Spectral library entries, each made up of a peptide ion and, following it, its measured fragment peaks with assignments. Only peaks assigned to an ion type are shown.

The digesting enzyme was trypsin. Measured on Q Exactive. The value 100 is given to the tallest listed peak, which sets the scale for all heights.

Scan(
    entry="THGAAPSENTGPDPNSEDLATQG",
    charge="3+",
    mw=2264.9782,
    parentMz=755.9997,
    MZ=[186.087, 187.071, 204.098, 239.114, 270.108, 288.118, 296.134, 299.135, 305.145, 314.135, 332.107, 367.171, 420.200, 428.178, 438.209, 474.713, 511.211, 543.204, 604.282, 622.298, 733.325, 751.338, 865.384, 966.422, 1023.451, 1218.513, 1235.533],
    int=[65, 60, 36, 54, 22, 20, 19, 17, 22, 8, 10, 35, 16, 28, 100, 12, 10, 50, 13, 10, 9, 28, 20, 12, 15, 9, 19],
    ion=["y2-H2O", "y2-NH3", "y2", "b2", "GPD internal", "y3-NH3", "b3", "PNS internal", "y3", "PSE internal", "SED internal", "b4", "b5-H2O", "PSEN internal", "b5", "b10-H2O(2+)", "PDPNS internal", "PNSED internal", "y6", "b7", "y7", "b8", "b9", "b10", "b11", "b13-NH3", "b13"]
)
Probability: 99%

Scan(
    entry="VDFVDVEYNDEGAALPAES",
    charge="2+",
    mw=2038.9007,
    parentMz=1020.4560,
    MZ=[120.081, 136.075, 187.108, 215.102, 217.082, 235.090, 282.180, 288.119, 298.139, 306.129, 314.169, 344.145, 362.171, 385.172, 393.140, 403.182, 443.216, 461.242, 477.198, 507.211, 516.265, 522.179, 548.269, 558.257, 576.267, 675.337, 804.378],
    int=[21, 6, 6, 11, 49, 15, 4, 9, 69, 8, 3, 7, 27, 13, 3, 100, 3, 5, 14, 3, 10, 4, 3, 6, 15, 5, 4],
    ion=["Imm-F", "Imm-Y", "a2", "b2", "y2-H2O", "y2", "ALP internal", "y3-H2O", "PAE internal", "y3", "VDV internal", "DVE internal", "b3", "y4-H2O", "YND internal", "y4", "VDVE internal", "b4", "DFVD internal", "DVEY internal", "y5", "EYND internal", "a5", "b5-H2O", "b5", "b6", "b7"]
)
Probability: 99%

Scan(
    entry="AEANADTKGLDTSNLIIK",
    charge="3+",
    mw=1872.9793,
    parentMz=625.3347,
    MZ=[129.102, 130.086, 147.113, 158.092, 171.076, 173.092, 183.076, 186.087, 187.071, 189.087, 200.140, 201.087, 212.138, 217.081, 228.134, 230.150, 242.186, 257.125, 260.197, 272.123, 315.166, 373.281, 416.211, 601.367, 687.445, 788.490, 903.516, 1073.622],
    int=[77, 17, 27, 8, 4, 100, 5, 28, 5, 5, 7, 84, 5, 10, 10, 12, 5, 6, 29, 8, 8, 10, 6, 5, 8, 13, 13, 25],
    ion=["y1-H2O", "y1-NH3", "y1", "AN-CO internal", "TS-H2O internal", "a2", "b2-H2O", "AN internal", "AD internal", "TS internal", "NL-CO internal", "b2", "TK-H2O internal", "DT internal", "NL internal", "TK internal", "y2-H2O", "ANA internal", "y2", "b3", "SNL internal", "y3", "ADTK internal", "y11(2+)", "y6", "y7", "y8", "y10"]
)
Probability: 99%

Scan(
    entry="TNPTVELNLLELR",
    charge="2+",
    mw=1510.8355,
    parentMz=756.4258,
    MZ=[171.113, 173.129, 175.119, 181.097, 183.113, 188.104, 199.071, 199.108, 201.124, 216.098, 228.134, 229.118, 271.177, 280.165, 288.203, 296.125, 298.177, 313.151, 357.177, 396.190, 397.173, 417.245, 427.218, 470.262, 495.255, 530.332, 643.414, 648.883, 740.436, 870.538, 981.573, 982.560, 999.582, 1098.650, 1181.688, 1199.698, 1278.746, 1296.754],
    int=[42, 9, 26, 40, 5, 9, 5, 43, 8, 52, 6, 7, 5, 24, 40, 7, 8, 5, 6, 12, 5, 15, 23, 5, 4, 16, 20, 8, 4, 56, 9, 4, 100, 73, 4, 46, 6, 56],
    ion=["PT-CO internal", "TV-CO internal", "y1", "PT-H2O internal", "TV-H2O internal", "a2", "b2-NH3", "PT internal", "TV internal", "b2", "LN internal", "VE internal", "y2-NH3", "PTV-H2O internal", "y2", "b3-NH3", "PTV internal", "b3", "ELN internal", "b4-H2O", "b4-NH3", "y3", "PTVE internal", "ELNL internal", "b5-H2O", "y4", "y5", "y11(2+)", "y6-NH3", "y7", "y8-H2O", "y8-NH3", "y8", "y9", "y10-H2O", "y10", "y11-H2O", "y11"]
)
Probability: 99%

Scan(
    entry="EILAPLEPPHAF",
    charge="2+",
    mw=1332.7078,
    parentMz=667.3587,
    MZ=[120.081, 215.139, 225.123, 243.134, 338.207, 340.188, 356.217, 374.182, 403.209, 471.239, 568.287, 671.355, 679.319, 907.469],
    int=[23, 78, 13, 60, 20, 16, 13, 22, 12, 15, 100, 6, 11, 15],
    ion=["Imm-F", "a2", "b2-H2O", "b2", "b3-H2O", "PLE internal", "b3", "y3", "PPHA internal", "y4", "y5", "PLEPPH internal", "y6-H2O", "y8"]
)
Probability: 99%